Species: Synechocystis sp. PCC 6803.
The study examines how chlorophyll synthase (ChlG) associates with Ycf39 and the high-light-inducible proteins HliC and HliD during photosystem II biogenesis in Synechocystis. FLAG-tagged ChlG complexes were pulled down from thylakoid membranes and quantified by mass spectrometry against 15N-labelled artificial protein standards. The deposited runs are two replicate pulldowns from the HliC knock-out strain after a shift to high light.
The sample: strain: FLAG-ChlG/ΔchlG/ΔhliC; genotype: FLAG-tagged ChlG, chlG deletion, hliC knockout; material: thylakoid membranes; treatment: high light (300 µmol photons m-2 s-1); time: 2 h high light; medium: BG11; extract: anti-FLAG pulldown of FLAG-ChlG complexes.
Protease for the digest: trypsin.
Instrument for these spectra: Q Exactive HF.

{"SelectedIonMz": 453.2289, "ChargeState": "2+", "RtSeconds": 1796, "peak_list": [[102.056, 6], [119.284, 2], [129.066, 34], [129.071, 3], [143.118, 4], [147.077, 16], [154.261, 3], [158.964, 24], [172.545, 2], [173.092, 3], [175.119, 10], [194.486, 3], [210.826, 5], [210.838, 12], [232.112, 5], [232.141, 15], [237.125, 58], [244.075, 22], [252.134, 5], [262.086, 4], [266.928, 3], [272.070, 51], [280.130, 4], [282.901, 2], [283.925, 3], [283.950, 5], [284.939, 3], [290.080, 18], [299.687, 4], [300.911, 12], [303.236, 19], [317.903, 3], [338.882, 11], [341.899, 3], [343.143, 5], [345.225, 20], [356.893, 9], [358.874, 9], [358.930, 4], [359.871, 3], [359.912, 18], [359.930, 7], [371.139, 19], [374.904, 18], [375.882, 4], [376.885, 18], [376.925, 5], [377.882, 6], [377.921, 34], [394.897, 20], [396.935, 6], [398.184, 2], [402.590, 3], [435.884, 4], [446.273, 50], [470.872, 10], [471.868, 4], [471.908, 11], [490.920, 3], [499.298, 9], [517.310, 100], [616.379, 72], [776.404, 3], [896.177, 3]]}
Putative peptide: EC[Carbamidomethyl]VATLGR - very high, 99%
Modifications: carbamidomethylation on C2
Molecular formula: C36H64N12O13S
Mass error: -0.4 ppm
Share of listed intensity explained: 45%
Backbone bonds with an ion: 7 of 7
Protein match: Large ribosomal subunit protein uL2 (rplB, P73317)
Position in protein: 187-194
Precursor neutral mass: 904.443 Da
Stretches of unproven order: none
Fragment assignments: 102.056: a1, 173.092: AT internal, 175.119: y1, 232.141: y2, 262.086: a2, 272.070: b2-H2O, 290.080: b2, 299.687: y6-H2O^2, 345.225: y3, 371.139: b3-H2O, 446.273: y4, 499.298: y5-H2O, 517.310: y5, 616.379: y6, 776.404: y7